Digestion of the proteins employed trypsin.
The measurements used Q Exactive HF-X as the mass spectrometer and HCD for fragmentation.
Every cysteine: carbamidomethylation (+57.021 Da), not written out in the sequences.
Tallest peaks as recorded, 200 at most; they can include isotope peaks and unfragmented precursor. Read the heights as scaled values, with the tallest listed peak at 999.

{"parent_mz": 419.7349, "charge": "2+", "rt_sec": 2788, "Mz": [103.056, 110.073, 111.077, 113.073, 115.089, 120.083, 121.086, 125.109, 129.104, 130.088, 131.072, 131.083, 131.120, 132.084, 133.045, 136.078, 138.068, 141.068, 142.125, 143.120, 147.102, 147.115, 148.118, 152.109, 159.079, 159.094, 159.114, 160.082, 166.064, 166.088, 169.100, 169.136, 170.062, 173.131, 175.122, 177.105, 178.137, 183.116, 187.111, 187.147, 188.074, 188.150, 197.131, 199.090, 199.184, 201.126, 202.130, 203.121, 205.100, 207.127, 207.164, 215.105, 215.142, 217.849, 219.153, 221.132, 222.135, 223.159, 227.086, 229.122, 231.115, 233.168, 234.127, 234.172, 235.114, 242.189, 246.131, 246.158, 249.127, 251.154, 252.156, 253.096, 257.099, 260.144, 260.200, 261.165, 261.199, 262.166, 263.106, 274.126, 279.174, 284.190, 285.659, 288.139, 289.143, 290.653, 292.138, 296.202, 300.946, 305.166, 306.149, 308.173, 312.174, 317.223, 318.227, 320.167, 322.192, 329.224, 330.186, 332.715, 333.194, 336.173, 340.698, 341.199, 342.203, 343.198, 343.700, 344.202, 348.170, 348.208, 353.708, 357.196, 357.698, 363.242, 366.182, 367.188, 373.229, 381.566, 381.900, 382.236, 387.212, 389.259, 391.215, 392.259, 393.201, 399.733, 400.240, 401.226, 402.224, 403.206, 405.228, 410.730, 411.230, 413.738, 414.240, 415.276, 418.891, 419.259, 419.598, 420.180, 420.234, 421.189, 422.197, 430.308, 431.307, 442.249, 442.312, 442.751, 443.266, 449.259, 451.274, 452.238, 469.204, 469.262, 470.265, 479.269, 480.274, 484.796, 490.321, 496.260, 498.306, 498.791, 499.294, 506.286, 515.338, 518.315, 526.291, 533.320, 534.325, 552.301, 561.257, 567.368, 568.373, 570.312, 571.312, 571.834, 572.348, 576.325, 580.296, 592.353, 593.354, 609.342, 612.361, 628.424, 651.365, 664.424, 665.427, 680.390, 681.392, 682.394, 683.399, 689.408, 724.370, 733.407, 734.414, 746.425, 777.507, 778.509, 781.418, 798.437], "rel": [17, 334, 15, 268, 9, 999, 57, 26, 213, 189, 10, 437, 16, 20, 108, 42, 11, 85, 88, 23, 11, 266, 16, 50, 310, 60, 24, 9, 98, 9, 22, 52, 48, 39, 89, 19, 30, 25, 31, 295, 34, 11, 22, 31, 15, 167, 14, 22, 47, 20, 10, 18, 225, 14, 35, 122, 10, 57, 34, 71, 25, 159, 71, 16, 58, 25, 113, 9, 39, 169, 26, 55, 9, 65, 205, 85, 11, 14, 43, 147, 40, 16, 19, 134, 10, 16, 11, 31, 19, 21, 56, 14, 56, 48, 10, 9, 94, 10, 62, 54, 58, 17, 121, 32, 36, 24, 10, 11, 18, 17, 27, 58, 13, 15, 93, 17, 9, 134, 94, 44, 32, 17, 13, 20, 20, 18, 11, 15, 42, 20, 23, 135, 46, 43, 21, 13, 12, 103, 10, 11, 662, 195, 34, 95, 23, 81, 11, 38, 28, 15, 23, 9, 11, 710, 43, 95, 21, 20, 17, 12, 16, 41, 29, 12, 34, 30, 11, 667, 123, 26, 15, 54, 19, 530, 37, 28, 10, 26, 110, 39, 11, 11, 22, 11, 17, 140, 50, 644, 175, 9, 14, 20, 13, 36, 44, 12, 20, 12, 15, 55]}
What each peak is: {"120.083": "immonium F", "121.086": "immonium F isotope", "129.104": "y(1)-H2O", "130.088": "y(1)-NH3", "131.083": "a(2)", "133.045": "immonium C(cam)", "141.068": "b(2)-H2O", "147.115": "y(1)", "148.118": "y(1) isotope", "159.079": "b(2)", "160.082": "b(2) isotope", "242.189": "y(2)-H2O", "260.200": "y(2)", "288.139": "b(3)-H2O", "289.143": "b(3)-H2O isotope", "306.149": "b(3)", "340.698": "y(5)++", "341.199": "y(5)++ isotope", "387.212": "internal LCL", "401.226": "b(4)-H2O", "402.224": "y(3)-H2O", "403.206": "y(3)-NH3", "410.730": "precursor-H2O++", "411.230": "precursor-H2O++ isotope", "533.320": "y(4)", "534.325": "y(4) isotope", "561.257": "b(5)-H2O", "680.390": "y(5)", "681.392": "y(5) isotope", "682.394": "y(5) 2nd isotope"}
Ranking:
- GTFLCLK (0.75)